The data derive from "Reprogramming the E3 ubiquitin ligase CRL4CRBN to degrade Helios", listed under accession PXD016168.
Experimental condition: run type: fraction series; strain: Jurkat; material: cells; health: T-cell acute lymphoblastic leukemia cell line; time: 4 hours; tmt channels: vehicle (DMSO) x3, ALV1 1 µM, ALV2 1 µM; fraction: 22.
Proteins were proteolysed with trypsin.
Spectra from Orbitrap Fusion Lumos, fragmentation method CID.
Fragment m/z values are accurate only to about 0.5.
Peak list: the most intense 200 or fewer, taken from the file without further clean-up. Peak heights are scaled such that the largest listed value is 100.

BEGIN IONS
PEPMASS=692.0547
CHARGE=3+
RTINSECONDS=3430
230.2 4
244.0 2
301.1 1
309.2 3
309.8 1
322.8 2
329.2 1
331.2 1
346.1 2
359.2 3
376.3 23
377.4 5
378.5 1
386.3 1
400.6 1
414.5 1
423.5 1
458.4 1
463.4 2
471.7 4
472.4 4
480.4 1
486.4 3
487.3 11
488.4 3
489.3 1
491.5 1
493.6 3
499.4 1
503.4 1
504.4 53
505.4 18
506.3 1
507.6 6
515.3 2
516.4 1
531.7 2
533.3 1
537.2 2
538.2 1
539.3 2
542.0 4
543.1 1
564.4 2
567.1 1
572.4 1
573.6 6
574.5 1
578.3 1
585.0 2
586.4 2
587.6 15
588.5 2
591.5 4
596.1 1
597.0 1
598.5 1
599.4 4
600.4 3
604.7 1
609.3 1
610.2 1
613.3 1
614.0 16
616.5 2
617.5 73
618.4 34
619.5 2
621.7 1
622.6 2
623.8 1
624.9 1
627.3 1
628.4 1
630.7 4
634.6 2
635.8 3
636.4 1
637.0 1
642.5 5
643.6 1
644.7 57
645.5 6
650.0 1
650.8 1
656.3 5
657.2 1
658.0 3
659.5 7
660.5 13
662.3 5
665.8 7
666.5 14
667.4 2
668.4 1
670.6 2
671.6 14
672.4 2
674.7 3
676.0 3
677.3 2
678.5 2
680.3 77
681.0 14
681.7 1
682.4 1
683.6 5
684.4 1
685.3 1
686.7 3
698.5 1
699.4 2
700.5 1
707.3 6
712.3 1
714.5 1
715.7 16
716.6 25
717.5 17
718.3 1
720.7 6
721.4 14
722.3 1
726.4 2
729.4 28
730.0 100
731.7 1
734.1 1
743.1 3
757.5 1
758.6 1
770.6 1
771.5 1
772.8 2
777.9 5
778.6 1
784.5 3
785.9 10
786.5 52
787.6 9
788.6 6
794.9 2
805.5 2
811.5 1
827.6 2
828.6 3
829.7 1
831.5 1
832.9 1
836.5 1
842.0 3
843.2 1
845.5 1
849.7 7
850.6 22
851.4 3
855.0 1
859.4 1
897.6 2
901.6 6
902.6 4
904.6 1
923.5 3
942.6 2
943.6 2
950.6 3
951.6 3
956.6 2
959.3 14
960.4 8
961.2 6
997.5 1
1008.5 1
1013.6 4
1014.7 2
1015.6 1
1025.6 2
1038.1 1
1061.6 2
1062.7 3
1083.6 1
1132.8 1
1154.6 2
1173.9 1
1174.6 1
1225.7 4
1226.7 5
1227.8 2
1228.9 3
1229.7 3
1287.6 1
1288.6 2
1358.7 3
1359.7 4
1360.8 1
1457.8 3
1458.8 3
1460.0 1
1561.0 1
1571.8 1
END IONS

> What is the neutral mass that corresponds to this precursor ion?
2073.142 Da, the result of (m/z minus 1.00728) times 3.

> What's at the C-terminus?
Lysine, written K.

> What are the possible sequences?
[+229.1629]-REEIANAC[+57.0215]NAVIQK[+229.1629] (99%)

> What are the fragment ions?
[(376.3, "y1"), (504.4, "y2"), (617.5, "y3"), (716.6, "y4"), (787.6, "y5"), (901.6, "y6"), (659.5, "y10++"), (715.7, "y11++"), (515.3, "b2"), (828.6, "b5"), (1013.6, "b7"), (587.6, "b8++"), (644.7, "b9++"), (1358.7, "b10"), (680.3, "b10++"), (1457.8, "b11"), (729.4, "b11++"), (785.9, "b12++"), (486.4, "y2-H2O"), (599.4, "y3-H2O"), (616.5, "a3"), (487.3, "a2 or y2-NH3"), (377.4, "y1 isotope"), (505.4, "y2 isotope"), (618.4, "y3 isotope"), (788.6, "y5 isotope"), (829.7, "b5 isotope"), (1014.7, "b7 isotope")]

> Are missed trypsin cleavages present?
1; cleavage was missed after R1.

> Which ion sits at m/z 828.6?
Ion: b5. m/z: 828.6. Corresponds to the first 5 residues (REEIA), charge 1+.

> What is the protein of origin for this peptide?
Homeobox-containing protein 1 (HMBOX1, Q6NT76), residues 297 to 310.

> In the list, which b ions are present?
b2, b5, b7, b8, b9, b10, b11 and b12.